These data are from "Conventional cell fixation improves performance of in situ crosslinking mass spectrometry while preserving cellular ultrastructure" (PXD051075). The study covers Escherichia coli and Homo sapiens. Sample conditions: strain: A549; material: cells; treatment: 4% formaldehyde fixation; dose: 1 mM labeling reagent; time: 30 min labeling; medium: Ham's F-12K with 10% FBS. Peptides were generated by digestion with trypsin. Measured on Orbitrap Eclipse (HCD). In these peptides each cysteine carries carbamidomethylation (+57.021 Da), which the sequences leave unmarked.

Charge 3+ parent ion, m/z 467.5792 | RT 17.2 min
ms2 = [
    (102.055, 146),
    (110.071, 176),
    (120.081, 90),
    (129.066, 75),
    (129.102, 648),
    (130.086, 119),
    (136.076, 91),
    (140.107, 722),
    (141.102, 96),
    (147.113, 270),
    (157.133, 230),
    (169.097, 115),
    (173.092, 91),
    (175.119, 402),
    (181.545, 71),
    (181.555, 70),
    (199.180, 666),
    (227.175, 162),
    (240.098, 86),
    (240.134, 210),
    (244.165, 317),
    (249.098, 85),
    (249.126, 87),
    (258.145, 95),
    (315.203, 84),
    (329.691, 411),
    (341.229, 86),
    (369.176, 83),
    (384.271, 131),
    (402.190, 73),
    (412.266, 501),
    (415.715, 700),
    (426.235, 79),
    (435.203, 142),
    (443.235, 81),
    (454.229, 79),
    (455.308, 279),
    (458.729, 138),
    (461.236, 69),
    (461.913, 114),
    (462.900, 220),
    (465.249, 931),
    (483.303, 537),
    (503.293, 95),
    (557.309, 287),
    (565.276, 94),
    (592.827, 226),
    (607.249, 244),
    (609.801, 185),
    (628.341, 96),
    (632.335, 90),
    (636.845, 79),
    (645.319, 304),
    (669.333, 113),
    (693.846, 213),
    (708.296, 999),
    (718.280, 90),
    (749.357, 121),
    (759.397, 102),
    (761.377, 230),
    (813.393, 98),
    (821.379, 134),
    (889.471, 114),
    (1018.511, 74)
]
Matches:
#1 ESAK[+56.0262]VGDQAQRR, 0.90
Monoisotopic mass: 1399.7168 Da
Organism: Homo sapiens
Neutral mass: 1399.716 Da
Order not fixed by the main ion series: E1-S2, G6-D7, Q8-R11
Annotated peaks: 102.055 is a1+, 175.119 is y1+, 329.691 is y5++, 415.715 is y7++, 454.229 is b4-H2O+, 465.249 is y8++, 557.309 is y9++, 592.827 is y10++, 813.393 is y7-NH3+